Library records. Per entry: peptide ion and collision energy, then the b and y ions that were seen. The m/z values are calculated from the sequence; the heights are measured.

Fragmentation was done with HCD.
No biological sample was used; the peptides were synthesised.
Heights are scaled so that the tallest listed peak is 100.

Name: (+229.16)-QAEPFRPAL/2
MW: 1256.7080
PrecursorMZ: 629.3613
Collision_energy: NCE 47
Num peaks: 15
132.102 2 y1
203.139 8 y2
300.192 27 y3
358.229 73 b1
429.266 61 b2
456.293 5 y4
479.769 4 b6(2+)
528.295 1 b7(2+)
558.308 100 b3
603.361 1 y5
655.361 8 b4
700.414 21 y6
802.430 7 b5
829.457 1 y7
900.494 5 y8

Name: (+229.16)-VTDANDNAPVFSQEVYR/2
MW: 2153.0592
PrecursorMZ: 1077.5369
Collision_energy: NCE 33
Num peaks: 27
175.119 26 y1
329.239 60 b1
338.182 10 y2
430.286 20 b2
437.251 17 y3
545.313 100 b3
566.293 5 y4
616.350 15 b4
694.352 4 y5
730.393 10 b5
781.384 10 y6
845.420 40 b6
928.452 8 y7
959.463 16 b7
1027.521 1 y8
1030.500 30 b8
1124.573 24 y9
1127.553 2 b9
1195.611 7 y10
1226.621 6 b10
1309.654 25 y11
1373.690 3 b11
1424.680 4 y12
1538.723 3 y13
1609.760 11 y14
1724.787 2 y15
1825.835 2 y16

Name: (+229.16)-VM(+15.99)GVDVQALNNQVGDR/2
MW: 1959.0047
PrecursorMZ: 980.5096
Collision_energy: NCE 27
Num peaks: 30
175.119 100 y1
290.146 2 y2
329.239 66 b1
347.167 19 y3
446.236 10 y4
476.274 20 b2
533.295 6 b3
574.294 6 y5
632.364 22 b4
688.337 10 y6
747.391 76 b5
802.380 19 y7
816.394 3 y15(2+)
846.459 18 b6
915.464 15 y8
974.518 20 b7
986.501 21 y9
1045.555 14 b8
1114.560 18 y10
1158.639 13 b9
1213.628 74 y11
1272.682 6 b10
1328.655 21 y12
1386.725 3 b11
1427.724 4 y13
1484.745 16 y14
1514.783 4 b12
1613.852 4 b13
1631.781 12 y15
1785.900 16 b15